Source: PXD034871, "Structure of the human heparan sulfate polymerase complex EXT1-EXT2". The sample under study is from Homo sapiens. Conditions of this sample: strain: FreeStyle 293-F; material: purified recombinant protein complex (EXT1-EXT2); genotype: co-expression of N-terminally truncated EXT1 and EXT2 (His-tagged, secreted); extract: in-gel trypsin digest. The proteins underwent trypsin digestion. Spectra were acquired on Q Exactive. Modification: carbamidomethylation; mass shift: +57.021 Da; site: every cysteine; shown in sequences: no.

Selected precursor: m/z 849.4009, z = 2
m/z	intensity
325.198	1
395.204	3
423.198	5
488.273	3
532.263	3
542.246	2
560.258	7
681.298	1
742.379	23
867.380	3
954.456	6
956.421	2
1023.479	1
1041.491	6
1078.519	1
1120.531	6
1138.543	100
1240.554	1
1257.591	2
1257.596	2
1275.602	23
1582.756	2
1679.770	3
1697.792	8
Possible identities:
1. N[Deamidated]GLHHPSPDHFWPR	high
Modifications: deamidation on N1 | Chemical formula: C78H104N24O20 | Calculated mass: 1696.7859 Da | Mass error: +0.8 ppm | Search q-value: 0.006 | Protein: Exostosin-1 (EXT1, Q16394) | Species: Homo sapiens | Measured neutral mass: 1696.787 Da
Ion assignments:
742.379	y5
954.456	y7
1041.491	y8
1138.543	y9
1275.602	y10
1582.756	y13
423.198	b4
560.258	b5
956.421	b9
1240.554	b11
1023.479	y8-H2O
1120.531	y9-H2O
1257.591	y10-H2O
542.246	b5-H2O
395.204	a4
532.263	a5
1697.792	parent
681.298	int. PSPDHF